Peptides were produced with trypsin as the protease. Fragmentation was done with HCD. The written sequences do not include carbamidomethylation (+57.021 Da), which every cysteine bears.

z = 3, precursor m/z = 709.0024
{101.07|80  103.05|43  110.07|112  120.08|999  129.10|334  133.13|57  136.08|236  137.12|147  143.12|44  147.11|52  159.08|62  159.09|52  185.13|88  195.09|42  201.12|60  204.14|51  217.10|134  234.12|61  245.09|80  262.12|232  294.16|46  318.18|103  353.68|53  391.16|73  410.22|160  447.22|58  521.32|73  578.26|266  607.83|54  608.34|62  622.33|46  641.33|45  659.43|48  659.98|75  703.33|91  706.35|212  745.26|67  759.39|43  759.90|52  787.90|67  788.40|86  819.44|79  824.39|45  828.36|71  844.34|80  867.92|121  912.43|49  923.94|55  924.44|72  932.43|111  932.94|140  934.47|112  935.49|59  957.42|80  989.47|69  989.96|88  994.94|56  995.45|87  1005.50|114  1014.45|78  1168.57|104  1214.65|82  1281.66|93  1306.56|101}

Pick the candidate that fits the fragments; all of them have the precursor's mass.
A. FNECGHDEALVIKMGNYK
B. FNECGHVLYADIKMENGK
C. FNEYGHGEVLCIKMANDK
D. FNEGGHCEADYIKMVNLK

FNECGHVLYADIKMENGK, candidate B. Matching b and y ions: 10 for A, 26 for B, 14 for C and 7 for D.

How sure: near certain, 99%
Assigned peaks:
  147.11 y1
  204.14 y2
  318.18 y3
  447.22 y4
  578.26 y5
  706.35 y6
  353.68 y6^2+
  819.44 y7
  410.22 y7^2+
  934.47 y8
  1005.50 y9
  1168.57 y10
  1281.66 y11
  641.33 y11^2+
  759.39 y13^2+
  787.90 y14^2+
  867.92 y15^2+
  932.43 y16^2+
  989.47 y17^2+
  659.98 y17^3+
  262.12 b2
  391.16 b3
  745.26 b6
  844.34 b7
  957.42 b8
  1306.56 b11
  989.96 b17^2+
  129.10 y1-H2O
  923.94 y16-NH3^2+
  245.09 b2-NH3
  234.12 a2
  703.33 parent-NH3^3+
  195.09 int GH
  294.16 int GHV
  110.07 immonium H
  120.08 immonium F
  136.08 immonium Y
  759.90 y13^2+ M+1
  788.40 y14^2+ M+1
  924.44 y16-NH3^2+ M+1
  932.94 y16^2+ M+1